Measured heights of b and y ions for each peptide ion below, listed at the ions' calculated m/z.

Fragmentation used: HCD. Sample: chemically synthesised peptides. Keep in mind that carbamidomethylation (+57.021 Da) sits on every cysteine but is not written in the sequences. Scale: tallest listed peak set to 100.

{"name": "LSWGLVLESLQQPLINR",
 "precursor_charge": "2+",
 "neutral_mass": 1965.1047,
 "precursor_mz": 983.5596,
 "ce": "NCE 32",
 "peaks": [[175.119, 27, "y1"], [289.162, 30, "y2"], [444.224, 40, "b4"], [557.308, 11, "b5"], [612.383, 89, "y5"], [656.377, 9, "b6"], [740.441, 37, "y6"], [868.500, 43, "y7"], [981.584, 28, "y8"], [1068.616, 76, "y9"], [1197.659, 72, "y10"], [1310.743, 100, "y11"], [1409.811, 47, "y12"]]}

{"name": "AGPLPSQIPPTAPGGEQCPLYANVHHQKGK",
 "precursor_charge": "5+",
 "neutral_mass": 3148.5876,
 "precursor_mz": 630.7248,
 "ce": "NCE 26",
 "peaks": [[129.066, 4, "b2"], [147.113, 3, "y1"], [204.134, 4, "y2"], [226.119, 11, "b3"], [299.177, 1, "y5++"], [332.229, 3, "y3"], [339.203, 11, "b4"], [417.241, 1, "y7++"], [436.255, 1, "b5"], [460.288, 2, "y4"], [464.590, 22, "y12+++"], [474.262, 4, "y8++"], [509.781, 7, "y9++"], [517.933, 5, "y13+++"], [523.287, 5, "b6"], [560.619, 1, "y14+++"], [591.312, 26, "y10++"], [597.347, 4, "y5"], [647.854, 9, "y11++"], [651.346, 18, "b7"], [673.999, 36, "y18+++"], [696.381, 100, "y12++"], [697.678, 5, "y19+++"], [734.406, 5, "y6"], [763.711, 8, "y21+++"], [764.430, 31, "b8"], [776.396, 15, "y13++"], [796.062, 21, "y22+++"], [840.425, 4, "y14++"], [861.483, 2, "b9"], [897.443, 2, "b26+++"], [947.517, 2, "y8"], [961.968, 3, "y17++"], [1010.495, 5, "y18++"], [1018.554, 3, "y9"], [1130.620, 5, "b12"], [1181.617, 1, "y10"]]}

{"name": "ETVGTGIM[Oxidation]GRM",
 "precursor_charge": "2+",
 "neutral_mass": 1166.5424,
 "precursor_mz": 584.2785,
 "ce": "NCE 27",
 "peaks": [[231.098, 26, "b2"], [312.154, 24, "y5++"], [330.166, 8, "b3"], [363.181, 13, "y3"], [391.188, 15, "y7++"], [469.233, 15, "y9++"], [510.216, 48, "y4"], [623.300, 10, "y5"], [680.322, 72, "y6"], [781.370, 25, "y7"], [838.391, 100, "y8"], [937.459, 38, "y9"]]}

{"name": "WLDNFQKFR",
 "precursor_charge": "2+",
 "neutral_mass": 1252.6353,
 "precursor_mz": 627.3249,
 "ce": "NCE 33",
 "peaks": [[175.119, 26, "y1"], [300.171, 11, "b2"], [322.187, 8, "y2"], [363.208, 4, "y5++"], [420.230, 12, "y6++"], [450.282, 9, "y3"], [477.743, 29, "y7++"], [534.285, 16, "y8++"], [578.341, 10, "y4"], [725.409, 13, "y5"], [839.452, 25, "y6"], [954.479, 100, "y7"], [1067.563, 22, "y8"]]}

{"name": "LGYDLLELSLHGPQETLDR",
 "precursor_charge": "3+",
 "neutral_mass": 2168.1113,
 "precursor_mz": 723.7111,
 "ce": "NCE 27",
 "peaks": [[171.113, 13, "b2"], [175.119, 7, "y1"], [334.176, 6, "b3"], [449.203, 24, "b4"], [458.230, 2, "y8++"], [504.278, 2, "y4"], [526.760, 12, "y9++"], [562.287, 13, "b5"], [583.302, 5, "y10++"], [626.818, 17, "y11++"], [627.840, 2, "b11++"], [675.371, 5, "b6"], [683.360, 34, "y12++"], [747.881, 65, "y13++"], [804.414, 100, "b7"], [804.423, 100, "y14++"], [858.432, 8, "y7"], [860.965, 42, "y15++"], [915.453, 23, "y8"], [917.498, 2, "b8"], [918.479, 49, "y16++"], [1000.010, 31, "y17++"], [1028.521, 56, "y18++"], [1052.512, 9, "y9"], [1252.628, 3, "y11"]]}

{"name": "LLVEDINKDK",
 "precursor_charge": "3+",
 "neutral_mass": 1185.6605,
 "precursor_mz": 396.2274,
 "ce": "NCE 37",
 "peaks": [[147.113, 31, "y1"], [227.175, 47, "b2"], [252.642, 1, "y4++"], [262.140, 91, "y2"], [309.184, 7, "y5++"], [326.244, 2, "b3"], [366.698, 6, "y6++"], [390.235, 77, "y3"], [431.219, 5, "y7++"], [480.753, 4, "y8++"], [504.278, 100, "y4"], [617.362, 56, "y5"], [732.389, 73, "y6"], [861.431, 66, "y7"], [960.500, 9, "y8"]]}

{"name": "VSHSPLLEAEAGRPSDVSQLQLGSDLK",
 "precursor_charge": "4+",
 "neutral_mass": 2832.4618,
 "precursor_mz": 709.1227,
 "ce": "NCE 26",
 "peaks": [[147.113, 12, "y1"], [187.108, 2, "b2"], [260.197, 27, "y2"], [311.171, 3, "b6++"], [316.684, 4, "y6++"], [324.167, 9, "b3"], [367.713, 4, "b7++"], [375.224, 6, "y3"], [380.714, 9, "y7++"], [411.199, 23, "b4"], [432.235, 19, "b8++"], [437.256, 12, "y8++"], [462.256, 10, "y4"], [467.753, 21, "b9++"], [501.285, 6, "y9++"], [519.277, 100, "y5"], [532.275, 24, "b10++"], [544.801, 5, "y10++"], [549.609, 8, "b16+++"], [567.793, 15, "b11++"], [582.632, 6, "b17+++"], [611.643, 11, "b18+++"], [621.336, 13, "b6"], [632.361, 81, "y6"], [654.329, 4, "b19+++"], [674.354, 19, "b13++"], [692.024, 10, "b20+++"], [734.420, 13, "b7"], [734.710, 1, "b21+++"], [738.385, 1, "y21+++"], [760.420, 64, "y7"], [766.397, 4, "b15++"], [772.405, 7, "b22+++"], [823.910, 43, "b16++"], [850.452, 12, "y16++"], [863.462, 15, "b8"], [885.971, 13, "y17++"], [916.961, 23, "b18++"], [934.499, 7, "b9"], [950.492, 14, "y18++"], [980.990, 63, "b19++"], [986.011, 10, "y19++"], [1001.563, 6, "y9"], [1037.532, 14, "b20++"], [1050.532, 4, "y20++"], [1063.542, 2, "b10"], [1088.595, 4, "y10"], [1101.561, 8, "b21++"], [1347.702, 1, "b13"]]}

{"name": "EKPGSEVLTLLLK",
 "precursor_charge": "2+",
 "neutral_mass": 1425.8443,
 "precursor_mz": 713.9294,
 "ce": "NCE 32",
 "peaks": [[147.113, 14, "y1"], [258.145, 4, "b2"], [260.197, 16, "y2"], [355.198, 2, "b3"], [373.281, 7, "y3"], [412.219, 1, "b4"], [486.365, 5, "y4"], [499.251, 1, "b5"], [585.361, 100, "y11++"], [587.413, 9, "y5"], [628.294, 1, "b6"], [649.408, 8, "y12++"], [700.497, 12, "y6"], [727.362, 1, "b7"], [799.565, 8, "y7"], [840.446, 1, "b8"], [928.608, 5, "y8"], [941.494, 1, "b9"], [1015.640, 9, "y9"], [1054.578, 3, "b10"], [1072.661, 17, "y10"], [1167.662, 3, "b11"], [1169.714, 70, "y11"], [1280.746, 1, "b12"]]}

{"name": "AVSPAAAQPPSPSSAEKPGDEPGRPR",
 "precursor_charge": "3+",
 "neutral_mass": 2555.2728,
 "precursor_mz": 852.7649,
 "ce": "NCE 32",
 "peaks": [[171.113, 6, "b2"], [175.119, 1, "y1"], [258.145, 3, "b3"], [272.172, 2, "y2"], [291.677, 1, "y5++"], [355.198, 1, "b4"], [356.198, 2, "y6++"], [426.235, 2, "b5"], [490.749, 2, "y9++"], [497.272, 3, "b6"], [554.797, 1, "y10++"], [568.309, 3, "b7"], [582.347, 6, "y5"], [696.367, 4, "b8"], [698.352, 1, "y13++"], [711.390, 12, "y6"], [790.395, 4, "y15++"], [826.417, 1, "y7"], [833.911, 3, "y16++"], [882.437, 12, "y17++"], [883.438, 4, "y8"], [923.453, 3, "b20++"], [930.964, 100, "y18++"], [980.491, 3, "y9"], [987.974, 1, "b21++"], [994.993, 7, "y19++"], [1030.511, 15, "y20++"], [1066.030, 8, "y21++"], [1101.549, 4, "y22++"], [1108.586, 2, "y10"], [1150.075, 8, "y23++"], [1193.591, 4, "y24++"]]}

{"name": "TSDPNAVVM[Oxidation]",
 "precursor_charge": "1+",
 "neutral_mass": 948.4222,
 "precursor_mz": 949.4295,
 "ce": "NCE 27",
 "peaks": [[166.053, 7, "y1"], [265.122, 15, "y2"], [304.114, 3, "b3"], [364.190, 7, "y3"], [401.167, 1, "b4"], [435.227, 7, "y4"], [515.210, 4, "b5"], [549.270, 1, "y5"], [586.247, 51, "b6"], [646.323, 33, "y6"], [685.315, 100, "b7"], [761.350, 5, "y7"], [784.384, 33, "b8"], [848.382, 1, "y8"]]}

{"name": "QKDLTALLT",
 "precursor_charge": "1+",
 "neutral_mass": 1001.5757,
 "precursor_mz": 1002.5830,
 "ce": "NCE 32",
 "peaks": [[233.150, 6, "y2"], [257.161, 16, "b2"], [372.188, 47, "b3"], [485.272, 43, "b4"], [586.320, 22, "b5"], [657.357, 50, "b6"], [770.441, 100, "b7"], [883.525, 79, "b8"]]}

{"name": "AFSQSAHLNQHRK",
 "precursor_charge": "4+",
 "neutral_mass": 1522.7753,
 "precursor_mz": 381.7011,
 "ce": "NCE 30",
 "peaks": [[147.113, 6, "y1"], [219.113, 13, "b2"], [303.214, 15, "y2"], [440.273, 20, "y3"], [466.762, 62, "y7++"], [502.281, 24, "y8++"], [545.797, 100, "y9++"], [568.331, 11, "y4"], [609.826, 16, "y10++"], [653.342, 43, "y11++"], [682.374, 56, "y5"], [795.458, 55, "y6"]]}

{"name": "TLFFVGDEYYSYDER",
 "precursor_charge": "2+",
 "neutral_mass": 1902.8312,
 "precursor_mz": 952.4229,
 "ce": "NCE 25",
 "peaks": [[175.119, 2, "y1"], [215.139, 27, "b2"], [304.162, 13, "y2"], [362.207, 34, "b3"], [419.188, 7, "y3"], [509.276, 19, "b4"], [582.252, 5, "y4"], [608.344, 9, "b5"], [665.366, 1, "b6"], [669.284, 16, "y5"], [698.289, 6, "y11++"], [771.823, 7, "y12++"], [780.393, 2, "b7"], [832.347, 17, "y6"], [845.357, 11, "y13++"], [909.435, 2, "b8"], [995.411, 18, "y7"], [1072.499, 2, "b9"], [1124.453, 13, "y8"], [1235.562, 1, "b10"], [1239.480, 14, "y9"], [1296.501, 100, "y10"], [1395.570, 40, "y11"], [1542.638, 21, "y12"], [1689.707, 10, "y13"]]}

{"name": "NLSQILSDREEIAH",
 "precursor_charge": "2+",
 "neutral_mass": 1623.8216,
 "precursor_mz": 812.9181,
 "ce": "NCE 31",
 "peaks": [[156.077, 100, "y1"], [227.114, 28, "y2"], [228.134, 25, "b2"], [315.166, 5, "b3"], [340.198, 5, "y3"], [443.225, 7, "b4"], [469.241, 2, "y4"], [514.280, 1, "b9++"], [556.309, 7, "b5"], [591.809, 2, "y10++"], [598.283, 1, "y5"], [643.323, 3, "b11++"], [655.839, 3, "y11++"], [669.393, 2, "b6"], [699.355, 16, "y12++"], [699.865, 8, "b12++"], [735.383, 2, "b13++"], [754.384, 8, "y6"], [755.897, 3, "y13++"], [869.411, 4, "y7"], [956.443, 15, "y8"], [1027.553, 3, "b9"], [1069.527, 24, "y9"], [1156.596, 2, "b10"], [1182.611, 13, "y10"], [1285.638, 13, "b11"], [1310.670, 5, "y11"], [1397.702, 13, "y12"], [1398.722, 16, "b12"], [1469.759, 21, "b13"]]}